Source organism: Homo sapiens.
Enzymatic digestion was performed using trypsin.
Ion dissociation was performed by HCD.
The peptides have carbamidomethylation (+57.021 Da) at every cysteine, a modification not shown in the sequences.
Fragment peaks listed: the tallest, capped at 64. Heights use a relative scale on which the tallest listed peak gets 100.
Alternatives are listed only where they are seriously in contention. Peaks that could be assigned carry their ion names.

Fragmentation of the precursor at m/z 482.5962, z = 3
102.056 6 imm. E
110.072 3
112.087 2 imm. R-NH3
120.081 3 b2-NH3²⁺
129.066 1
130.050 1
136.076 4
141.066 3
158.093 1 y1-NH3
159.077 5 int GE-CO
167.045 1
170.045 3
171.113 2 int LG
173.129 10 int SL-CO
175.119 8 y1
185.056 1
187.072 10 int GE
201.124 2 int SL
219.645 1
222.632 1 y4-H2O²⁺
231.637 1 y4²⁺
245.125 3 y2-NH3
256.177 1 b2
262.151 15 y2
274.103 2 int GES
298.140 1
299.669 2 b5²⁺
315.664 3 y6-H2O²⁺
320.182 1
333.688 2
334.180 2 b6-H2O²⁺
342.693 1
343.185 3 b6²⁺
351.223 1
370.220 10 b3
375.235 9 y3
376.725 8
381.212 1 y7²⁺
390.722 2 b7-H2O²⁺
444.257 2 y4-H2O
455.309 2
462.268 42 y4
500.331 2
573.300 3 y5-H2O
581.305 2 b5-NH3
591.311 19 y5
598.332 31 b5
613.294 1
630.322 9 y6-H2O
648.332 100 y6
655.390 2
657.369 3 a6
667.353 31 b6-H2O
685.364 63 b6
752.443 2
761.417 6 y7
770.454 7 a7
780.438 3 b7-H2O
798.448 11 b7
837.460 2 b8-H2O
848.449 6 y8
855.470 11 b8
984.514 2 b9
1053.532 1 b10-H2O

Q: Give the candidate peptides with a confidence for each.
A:
1. RVNLDSLGESISR (near certain, 99%)

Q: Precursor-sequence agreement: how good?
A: Expected m/z 482.5951; deviation +2.3 ppm.